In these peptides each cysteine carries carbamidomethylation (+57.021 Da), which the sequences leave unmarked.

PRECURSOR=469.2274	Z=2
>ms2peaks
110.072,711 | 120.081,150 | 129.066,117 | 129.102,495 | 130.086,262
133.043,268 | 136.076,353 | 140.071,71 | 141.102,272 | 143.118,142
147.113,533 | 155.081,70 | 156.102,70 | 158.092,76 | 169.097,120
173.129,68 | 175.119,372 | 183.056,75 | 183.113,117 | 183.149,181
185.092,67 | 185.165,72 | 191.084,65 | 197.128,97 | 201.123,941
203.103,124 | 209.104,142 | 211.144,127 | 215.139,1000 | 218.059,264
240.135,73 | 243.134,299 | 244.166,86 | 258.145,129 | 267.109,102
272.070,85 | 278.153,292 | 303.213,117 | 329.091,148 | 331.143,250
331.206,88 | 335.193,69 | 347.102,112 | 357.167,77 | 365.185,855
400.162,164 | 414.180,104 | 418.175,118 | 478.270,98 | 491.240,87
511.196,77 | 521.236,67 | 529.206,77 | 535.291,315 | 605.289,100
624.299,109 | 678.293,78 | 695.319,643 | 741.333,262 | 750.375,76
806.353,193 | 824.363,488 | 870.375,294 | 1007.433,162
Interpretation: IECGISMK - 99%
Theoretical neutral mass: 936.4409 Da
Error: -0.7 ppm
Share of listed intensity explained: 48%
Cleavages seen: 7 of 7
Observed mass: 936.440 Da
Peak identities: a2 = 215.14 | y3 = 365.19 | y6 = 695.32 | y1 = 147.11 | y1-H2O = 129.10 | y7 = 824.36 | y5 = 535.29 | b2 = 243.13 | y2 = 278.15 | Imm-C(cam) = 133.04 | y1-NH3 = 130.09 | CGI internal = 331.14 | y7-H2O = 806.35 | ECG-H2O internal = 329.09 | GIS internal = 258.15 | CGIS internal = 418.18 | ECG internal = 347.10 | y4 = 478.27 | y6-NH3 = 678.29 | GIS-H2O internal = 240.14

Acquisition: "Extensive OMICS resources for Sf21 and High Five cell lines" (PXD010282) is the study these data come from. Species listed for the study: Spodoptera frugiperda and Trichoplusia ni. Sample conditions: strain: Sf21; material: cells; extract: tryptic peptides, high pH reversed-phase prefractionated; method: MaxQuant Andromeda peak list, HCD FTMS. Protein digestion was performed with trypsin. Fragments with a clear isotope pattern were recalculated as singly charged ions.